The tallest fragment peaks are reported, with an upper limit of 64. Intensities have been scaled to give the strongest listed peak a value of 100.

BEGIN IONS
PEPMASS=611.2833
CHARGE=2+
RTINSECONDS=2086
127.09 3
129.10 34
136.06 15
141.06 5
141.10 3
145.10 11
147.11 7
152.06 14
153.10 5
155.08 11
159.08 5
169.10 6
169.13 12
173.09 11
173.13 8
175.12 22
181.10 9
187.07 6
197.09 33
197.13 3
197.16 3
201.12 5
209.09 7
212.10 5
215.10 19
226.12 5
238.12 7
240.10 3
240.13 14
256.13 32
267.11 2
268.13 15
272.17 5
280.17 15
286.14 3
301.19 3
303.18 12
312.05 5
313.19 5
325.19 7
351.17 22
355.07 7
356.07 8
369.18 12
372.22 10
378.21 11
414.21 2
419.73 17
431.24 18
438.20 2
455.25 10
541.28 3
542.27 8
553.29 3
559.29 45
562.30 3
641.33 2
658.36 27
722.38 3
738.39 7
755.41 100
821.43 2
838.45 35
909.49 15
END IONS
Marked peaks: 175.12 is y1 +R; 303.18 is y2 +Q; 431.24 is y3 +Q; 559.29 is y4 +Q; 658.36 is y5 +V; 755.41 is y6 +P; 378.21 is y6^2+; 215.10 is b2 +[+42.0106]-AT; 286.14 is b3 +A; 414.21 is y3-NH3; 541.28 is y4-H2O; 542.27 is y4-NH3; 641.33 is y5-NH3; 738.39 is y6-NH3; 838.45 is y7-H3PO4; 419.73 is y7-H3PO4^2+; 909.49 is y8-H3PO4; 455.25 is y8-H3PO4^2+; 197.09 is b2-H2O; 268.13 is b3-H2O; 369.18 is b4-H3PO4; 562.30 is prec-H3PO4^2+; 145.10 is int. TA-CO; 155.08 is int. TA-H2O; 169.13 is int. PV-CO; 173.09 is int. TA; 197.13 is int. PV; 325.19 is int. PVQ
Likeliest peptide: [+42.0106]-ATAT[+79.9663]PVQQQR
Estimated confidence: secure
Precursor mass error: -2.5 ppm | Share of listed intensity explained: 62% | Cleavages seen: 8 of 9 | Residues whose order the peaks leave open: A1-T2

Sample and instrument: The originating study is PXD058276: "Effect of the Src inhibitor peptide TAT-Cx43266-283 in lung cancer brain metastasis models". The sample material stems from Mus musculus. The study tests whether the Src inhibitor peptide TAT-Cx43266-283 acts against lung cancer brain metastasis, using cancer stem cells from the murine LLC lung cancer line in vitro and as intracranial implants in immunocompetent mice. Phosphoproteomics of cells or brain tumour tissue was used to find signalling pathways changed by the peptide. Lysis in 8 M urea/HEPES with phosphatase inhibitors, reduction with DTT, alkylation with iodoacetamide, immobilized trypsin digestion, AssayMAP Bravo desalting and TiO2 phosphopeptide enrichment; LC-MS/MS on a Q Exactive. Conditions of this sample: extract: phosphopeptides (titanium dioxide enrichment). Digestion enzyme: trypsin. The instrument used was Q Exactive.